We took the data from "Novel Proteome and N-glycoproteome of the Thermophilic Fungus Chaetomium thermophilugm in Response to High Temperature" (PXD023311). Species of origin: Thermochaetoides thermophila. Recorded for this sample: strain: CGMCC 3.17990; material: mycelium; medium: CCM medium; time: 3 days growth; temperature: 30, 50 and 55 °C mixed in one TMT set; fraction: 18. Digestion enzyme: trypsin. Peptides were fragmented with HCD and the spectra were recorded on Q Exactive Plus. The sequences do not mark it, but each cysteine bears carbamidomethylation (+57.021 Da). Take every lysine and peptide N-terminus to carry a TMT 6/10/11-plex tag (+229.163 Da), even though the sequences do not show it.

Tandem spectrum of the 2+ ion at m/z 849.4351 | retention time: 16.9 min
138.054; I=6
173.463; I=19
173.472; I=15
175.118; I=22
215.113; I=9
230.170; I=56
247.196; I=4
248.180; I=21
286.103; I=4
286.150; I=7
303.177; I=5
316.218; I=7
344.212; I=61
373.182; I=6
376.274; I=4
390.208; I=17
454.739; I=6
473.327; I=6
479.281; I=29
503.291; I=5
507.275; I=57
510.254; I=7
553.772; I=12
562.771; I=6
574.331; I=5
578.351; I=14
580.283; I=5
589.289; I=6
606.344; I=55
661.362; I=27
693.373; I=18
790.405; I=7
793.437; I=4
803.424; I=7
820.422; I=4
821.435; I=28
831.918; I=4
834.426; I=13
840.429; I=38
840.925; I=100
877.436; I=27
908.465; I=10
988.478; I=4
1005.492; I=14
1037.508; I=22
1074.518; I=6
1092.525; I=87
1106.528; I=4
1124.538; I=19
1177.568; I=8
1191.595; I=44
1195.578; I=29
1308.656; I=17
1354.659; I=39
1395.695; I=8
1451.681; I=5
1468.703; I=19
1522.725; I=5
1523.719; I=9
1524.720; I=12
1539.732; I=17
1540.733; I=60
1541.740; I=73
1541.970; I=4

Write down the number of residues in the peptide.
Residues: 14.

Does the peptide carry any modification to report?
Nope.

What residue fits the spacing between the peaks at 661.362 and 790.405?
They sit 129.043 apart, and that matches glutamate (E) (residue mass 129.043).

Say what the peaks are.
y1 = 175.118 | y2-NH3 = 215.113 | cleaved tag = 230.170 | y3-NH3 = 286.150 | y3 = 303.177 | a1 = 316.218 | b1 = 344.212 | y4-NH3 = 373.182 | y4 = 390.208 | a2 = 479.281 | y5 = 503.291 | b2 = 507.275 | y6 = 574.331 | a3 = 578.351 | b3 = 606.344 | y7 = 661.362 | b4 = 693.373 | y8 = 790.405 | a5 = 793.437 | b5-H2O = 803.424 | b5 = 821.435 | parent-H2O++ = 840.429 | parent-NH3++ = 840.925 | y9 = 877.436 | b6 = 908.465 | y10 = 1005.492 | b7 = 1037.508 | y11-H2O = 1074.518 | y11 = 1092.525 | b8-H2O = 1106.528 | b8 = 1124.538 | b9-H2O = 1177.568 | y12 = 1191.595 | b9 = 1195.578 | b10 = 1308.656 | y13 = 1354.659 | b11 = 1395.695

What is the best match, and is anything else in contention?
NYVSQSESAISAGR
Match confidence: almost certain, 99%

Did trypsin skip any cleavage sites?
None present.